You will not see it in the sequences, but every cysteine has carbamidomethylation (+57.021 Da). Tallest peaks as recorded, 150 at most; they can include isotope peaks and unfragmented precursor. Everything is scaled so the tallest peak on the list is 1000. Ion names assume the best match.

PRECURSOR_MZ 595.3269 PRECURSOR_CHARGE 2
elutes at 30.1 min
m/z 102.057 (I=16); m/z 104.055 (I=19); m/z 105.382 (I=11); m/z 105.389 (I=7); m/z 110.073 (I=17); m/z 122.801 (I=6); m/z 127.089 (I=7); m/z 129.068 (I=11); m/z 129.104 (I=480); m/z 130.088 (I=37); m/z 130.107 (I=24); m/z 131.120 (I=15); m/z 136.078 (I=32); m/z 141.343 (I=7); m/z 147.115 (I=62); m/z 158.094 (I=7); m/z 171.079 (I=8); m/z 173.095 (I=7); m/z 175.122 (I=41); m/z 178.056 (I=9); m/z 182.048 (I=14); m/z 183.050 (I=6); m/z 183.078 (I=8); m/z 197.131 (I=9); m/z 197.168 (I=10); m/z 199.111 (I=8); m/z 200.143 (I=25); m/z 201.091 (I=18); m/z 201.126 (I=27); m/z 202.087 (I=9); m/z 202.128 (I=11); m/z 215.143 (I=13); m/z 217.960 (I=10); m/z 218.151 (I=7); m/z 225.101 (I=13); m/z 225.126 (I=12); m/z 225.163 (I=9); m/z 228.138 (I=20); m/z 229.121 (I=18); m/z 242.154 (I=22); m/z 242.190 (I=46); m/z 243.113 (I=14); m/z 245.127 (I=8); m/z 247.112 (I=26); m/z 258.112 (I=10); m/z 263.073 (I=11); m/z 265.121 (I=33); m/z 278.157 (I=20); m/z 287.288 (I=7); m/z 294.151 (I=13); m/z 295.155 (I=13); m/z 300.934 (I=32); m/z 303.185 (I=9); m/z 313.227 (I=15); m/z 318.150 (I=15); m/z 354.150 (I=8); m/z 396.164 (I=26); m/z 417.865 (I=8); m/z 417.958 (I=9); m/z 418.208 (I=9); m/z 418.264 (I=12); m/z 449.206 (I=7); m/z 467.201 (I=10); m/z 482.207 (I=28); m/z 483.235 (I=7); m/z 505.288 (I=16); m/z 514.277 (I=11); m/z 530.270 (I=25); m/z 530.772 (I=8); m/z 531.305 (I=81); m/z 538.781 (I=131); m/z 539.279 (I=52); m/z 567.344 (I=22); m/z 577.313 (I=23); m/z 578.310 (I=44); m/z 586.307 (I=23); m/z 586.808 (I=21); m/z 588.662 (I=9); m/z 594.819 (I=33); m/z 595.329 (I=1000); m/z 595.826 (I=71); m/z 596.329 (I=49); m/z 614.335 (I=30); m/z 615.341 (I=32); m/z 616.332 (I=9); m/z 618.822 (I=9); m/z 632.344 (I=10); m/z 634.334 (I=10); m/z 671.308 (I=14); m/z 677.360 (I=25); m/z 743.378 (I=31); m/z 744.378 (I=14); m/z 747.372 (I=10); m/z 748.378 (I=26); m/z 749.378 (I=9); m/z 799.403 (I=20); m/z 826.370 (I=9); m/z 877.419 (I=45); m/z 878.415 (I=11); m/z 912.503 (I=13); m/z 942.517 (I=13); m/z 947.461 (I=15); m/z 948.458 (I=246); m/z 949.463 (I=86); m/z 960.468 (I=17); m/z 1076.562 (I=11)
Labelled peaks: y_1+ 147.115; y_2+ 278.157; y_4+ 505.288; y_5+ 634.334; y_6+ 748.378; y_7+ 877.419; y_8+ 948.458; y_9+ 1076.562; y_9++ 538.781; b_2+ 242.190; b_3+ 313.227; b_7+ 799.403; y_1-H2O+ 129.104; y_1-NH3+ 130.088; y_9-NH3++ 530.270; b_2-NH3+ 225.163; Imm-E 102.057; Imm-M 104.055; y_1-H2O+ isotope 130.107; y_9-NH3++ isotope 530.772; y_9++ isotope 539.279; y_6+ isotope 749.378; y_7+ isotope 878.415; y_8+ isotope 949.463
Proposed peptide: IKAENENLMK
Estimated probability: 99%
PTMs: none; Chemical formula: C50H88N14O17S; Calculated monoisotopic mass: 1188.6173 Da; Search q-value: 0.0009; Source protein: YihY/virulence factor BrkB family protein (RAK27_00485, A0AAW9JNS0); Location: 309-318

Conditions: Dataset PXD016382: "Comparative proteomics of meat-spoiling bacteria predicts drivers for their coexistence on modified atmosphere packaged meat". Experimental condition: material: bacterial cells; medium: meat simulation medium; time: exponential growth phase. Digestion of the proteins employed trypsin. MS instrument: Q Exactive HF-X | fragmentation: HCD.